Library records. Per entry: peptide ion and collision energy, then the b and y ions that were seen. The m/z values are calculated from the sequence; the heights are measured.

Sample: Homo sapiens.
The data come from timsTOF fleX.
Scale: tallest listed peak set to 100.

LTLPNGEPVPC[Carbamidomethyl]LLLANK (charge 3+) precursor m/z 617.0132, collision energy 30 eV
261.156 <66> = y2, 445.277 <99> = y4, 464.768 <64> = y8++, 539.319 <74> = b5, 558.361 <61> = y5, 596.340 <82> = b6
671.445 <60> = y6, 725.383 <100> = b7, 817.950 <87> = y15++, 822.436 <52> = b8, 831.476 <30> = y7, 921.504 <57> = b9
928.528 <33> = y8, 1124.650 <43> = y10

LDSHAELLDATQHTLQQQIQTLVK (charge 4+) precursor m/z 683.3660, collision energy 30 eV
229.118 <43> = b2, 359.265 <32> = y3, 460.313 <35> = y4, 497.746 <53> = b9++, 543.319 <70> = y9++, 583.788 <100> = b11++
588.372 <47> = y5, 599.861 <51> = y10++, 647.817 <34> = b12++, 653.289 <41> = b6, 701.456 <28> = y6, 716.347 <46> = b13++
766.373 <25> = b7, 766.871 <40> = b14++, 823.413 <50> = b15++, 829.514 <32> = y7, 833.468 <52> = y14++, 868.986 <37> = y15++
879.457 <45> = b8, 887.442 <59> = b16++, 926.500 <56> = y16++, 957.573 <42> = y8, 994.484 <31> = b9, 1015.501 <23> = b18++
1065.521 <27> = b10

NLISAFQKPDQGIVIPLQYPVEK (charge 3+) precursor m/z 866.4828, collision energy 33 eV
228.134 <45> = b2, 341.218 <28> = b3, 428.250 <36> = b4, 472.277 <38> = y4, 487.271 <67> = y8++, 499.287 <19> = b5
543.813 <74> = y9++, 621.828 <78> = b11++, 635.340 <64> = y5, 646.356 <35> = b6, 649.890 <58> = y11++, 650.338 <68> = b12++
678.400 <79> = y12++, 706.880 <97> = b13++, 742.430 <44> = y13++, 756.414 <100> = b14++, 763.398 <55> = y6, 774.414 <41> = b7
812.956 <77> = b15++, 848.469 <17> = y15++, 876.483 <14> = y7, 902.509 <29> = b8, 912.517 <45> = y16++, 973.535 <91> = y8
976.546 <44> = y17++, 982.054 <59> = b18++, 1050.080 <51> = y18++, 1063.586 <90> = b19++, 1086.619 <34> = y9, 1129.115 <34> = y20++
1161.646 <39> = b21++, 1185.657 <83> = y21++, 1185.688 <44> = y10, 1226.168 <34> = b22++, 1412.753 <7> = b13

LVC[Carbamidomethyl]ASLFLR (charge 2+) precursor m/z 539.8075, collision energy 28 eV
373.190 <50> = b3, 435.271 <54> = y3, 548.355 <27> = y4, 635.388 <40> = y5, 706.425 <34> = y6, 791.412 <20> = b7
866.455 <100> = y7, 965.524 <41> = y8

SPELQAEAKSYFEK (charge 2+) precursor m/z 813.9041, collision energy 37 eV
276.155 <97> = y2, 423.224 <100> = y3, 427.219 <66> = b4, 555.277 <52> = b5, 626.314 <71> = b6, 755.357 <62> = b7
801.414 <70> = y6, 826.394 <71> = b8, 872.451 <63> = y7, 954.489 <59> = b9, 1001.494 <71> = y8, 1041.521 <40> = b10
1072.531 <69> = y9, 1200.589 <12> = y10

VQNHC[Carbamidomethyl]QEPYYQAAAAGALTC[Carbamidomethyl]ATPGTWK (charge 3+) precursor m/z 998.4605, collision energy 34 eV
333.192 <57> = y2, 460.718 <67> = y8++, 588.314 <43> = y5, 660.277 <46> = b10++, 689.362 <47> = y6, 702.851 <46> = y14++
759.825 <54> = b12++, 760.399 <33> = y7, 773.888 <40> = y16++, 795.344 <44> = b13++, 830.862 <54> = b14++, 866.381 <40> = b15++
894.892 <88> = b16++, 920.429 <48> = y8, 930.410 <49> = b17++, 986.952 <76> = b18++, 1021.477 <82> = y9, 1037.476 <35> = b19++
1117.491 <59> = b20++, 1134.561 <18> = y10, 1153.010 <100> = b21++, 1203.534 <56> = b22++, 1205.598 <38> = y11, 1262.620 <18> = y12
1331.095 <61> = b25++, 1333.657 <29> = y13

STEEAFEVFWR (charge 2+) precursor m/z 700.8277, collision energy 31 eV
318.130 <80> = b3, 361.198 <68> = y2, 447.172 <49> = b4, 508.267 <73> = y3, 518.209 <44> = b5, 607.335 <71> = y4
665.278 <38> = b6, 736.378 <58> = y5, 794.320 <58> = b7, 883.446 <100> = y6, 893.389 <41> = b8, 954.483 <19> = y7
1083.526 <6> = y8, 1212.568 <47> = y9, 1226.536 <25> = b10

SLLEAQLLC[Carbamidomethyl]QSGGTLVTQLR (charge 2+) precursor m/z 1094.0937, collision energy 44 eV
288.203 <68> = y2, 416.262 <46> = y3, 443.250 <90> = b4, 514.287 <34> = b5, 517.309 <100> = y4, 616.378 <46> = y5
642.346 <8> = b6, 729.462 <27> = y6, 755.430 <34> = b7, 868.514 <17> = b8, 887.531 <25> = y8, 944.552 <10> = y9
1028.544 <36> = b9, 1031.584 <68> = y10, 1156.603 <25> = b10, 1159.643 <39> = y11, 1243.635 <35> = b11, 1319.674 <43> = y12
1432.758 <8> = y13, 1458.726 <13> = b14, 1545.842 <34> = y14

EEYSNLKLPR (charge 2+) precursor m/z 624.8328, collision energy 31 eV
272.172 <47> = y2, 385.256 <92> = y3, 422.156 <34> = b3, 509.188 <20> = b4, 513.351 <41> = y4, 623.231 <71> = b5
626.435 <43> = y5, 736.315 <30> = b6, 740.478 <82> = y6, 827.510 <100> = y7, 977.494 <15> = b8, 990.573 <65> = y8
1119.616 <14> = y9

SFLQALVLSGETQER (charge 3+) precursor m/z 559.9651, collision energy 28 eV
235.108 <27> = b2, 432.220 <21> = y3, 533.268 <51> = y4, 547.287 <40> = b5, 660.372 <28> = b6, 662.310 <5> = y5
719.332 <100> = y6, 759.440 <42> = b7, 806.364 <43> = y7, 919.448 <38> = y8, 1018.516 <28> = y9

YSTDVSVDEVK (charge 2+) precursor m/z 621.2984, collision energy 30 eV
467.177 <36> = b4, 490.251 <58> = y4, 566.246 <7> = b5, 589.319 <43> = y5, 676.351 <100> = y6, 775.420 <30> = y7
890.447 <23> = y8, 991.494 <49> = y9, 996.416 <45> = b9, 1078.526 <50> = y10

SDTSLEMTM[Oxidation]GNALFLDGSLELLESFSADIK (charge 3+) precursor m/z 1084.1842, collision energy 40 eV
375.224 <87> = y3, 504.230 <82> = b5, 533.293 <42> = y5, 633.273 <58> = b6, 680.361 <77> = y6, 764.313 <86> = b7
767.393 <71> = y7, 868.951 <87> = y16++, 896.436 <47> = y8, 1009.520 <53> = y9, 1012.396 <70> = b9, 1120.078 <100> = y21++
1193.596 <63> = y22++, 1251.647 <56> = y11, 1254.498 <25> = b12

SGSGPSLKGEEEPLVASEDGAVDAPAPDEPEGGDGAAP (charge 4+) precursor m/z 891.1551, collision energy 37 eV
579.767 <69> = b12++, 586.283 <54> = b7, 628.294 <50> = b13++, 684.836 <100> = b14++, 714.378 <53> = b8, 734.370 <68> = b15++
769.888 <83> = b16++, 770.332 <51> = y9, 771.400 <68> = b9, 813.404 <46> = b17++, 877.926 <62> = b18++, 900.442 <43> = b10
935.439 <40> = b19++, 963.950 <51> = b20++, 999.469 <98> = b21++, 1029.485 <59> = b11, 1049.003 <46> = b22++, 1106.516 <58> = b23++
1111.454 <34> = y12, 1142.035 <69> = b24++, 1158.527 <70> = b12, 1182.491 <8> = y13, 1190.561 <42> = b25++, 1226.080 <37> = b26++
1255.580 <30> = b13, 1279.544 <36> = y14, 1396.641 <52> = b29++, 1467.733 <9> = b15

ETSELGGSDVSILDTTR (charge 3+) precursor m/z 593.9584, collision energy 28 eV
231.098 <46> = b2, 276.167 <27> = y2, 359.708 <41> = y6++, 377.214 <16> = y3, 403.224 <41> = y7++, 452.759 <4> = y8++
492.241 <37> = y4, 510.272 <39> = y9++, 560.256 <13> = b5, 605.325 <100> = y5, 610.810 <29> = y12++, 617.278 <20> = b6
667.352 <39> = y13++, 674.299 <26> = b7, 718.409 <20> = y6, 761.331 <21> = b8, 805.441 <49> = y7, 825.913 <36> = y16++
876.358 <23> = b9, 904.510 <17> = y8, 975.427 <17> = b10, 1019.537 <4> = y9, 1062.459 <33> = b11